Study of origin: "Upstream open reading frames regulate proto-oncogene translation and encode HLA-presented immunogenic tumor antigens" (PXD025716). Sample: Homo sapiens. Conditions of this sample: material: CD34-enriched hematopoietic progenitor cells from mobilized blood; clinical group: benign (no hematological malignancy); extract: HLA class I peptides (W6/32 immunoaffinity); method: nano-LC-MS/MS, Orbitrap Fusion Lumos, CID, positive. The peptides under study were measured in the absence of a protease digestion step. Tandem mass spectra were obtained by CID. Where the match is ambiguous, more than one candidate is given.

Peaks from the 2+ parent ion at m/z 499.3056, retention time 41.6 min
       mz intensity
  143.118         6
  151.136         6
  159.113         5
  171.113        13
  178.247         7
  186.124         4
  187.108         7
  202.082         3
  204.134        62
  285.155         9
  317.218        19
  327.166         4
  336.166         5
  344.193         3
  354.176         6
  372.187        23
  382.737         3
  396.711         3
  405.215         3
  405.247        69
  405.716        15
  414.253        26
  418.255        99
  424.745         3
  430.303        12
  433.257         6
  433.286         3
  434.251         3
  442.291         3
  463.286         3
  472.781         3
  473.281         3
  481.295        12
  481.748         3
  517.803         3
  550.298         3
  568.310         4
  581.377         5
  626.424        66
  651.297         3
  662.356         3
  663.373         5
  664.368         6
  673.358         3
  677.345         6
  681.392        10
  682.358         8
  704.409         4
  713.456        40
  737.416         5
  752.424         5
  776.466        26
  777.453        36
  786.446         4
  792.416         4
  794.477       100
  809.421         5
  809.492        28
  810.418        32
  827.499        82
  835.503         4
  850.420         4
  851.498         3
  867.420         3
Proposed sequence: GLNSPVLIGK 0.99
Formula: C45H80N12O13
Precursor mass error: -0.1 ppm
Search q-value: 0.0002
From protein: Beta-alanine-activating enzyme (AASDH, Q4L235)
Residues: 721-730
Organism: Homo sapiens
Order not fixed by the main ion series: G1-L2, P5-V6
Explained peaks:
b8 794.477
y8 827.499
y8-18(2+) 405.247
y6 626.424
y2 204.134
y7 713.456
b8-17 777.453
y8-18 809.492
y8(2+) 414.253
b8-18 776.466
b4 372.187
y3 317.218
b2 171.113
y4 430.303
b7 681.392
b3 285.155
y2-17 187.108
b7-17 664.368
a2 143.118
b4-18 354.176
b6 568.310
y2-18 186.124
b9 851.498
int NS 202.082
b6-18 550.298
a4 344.193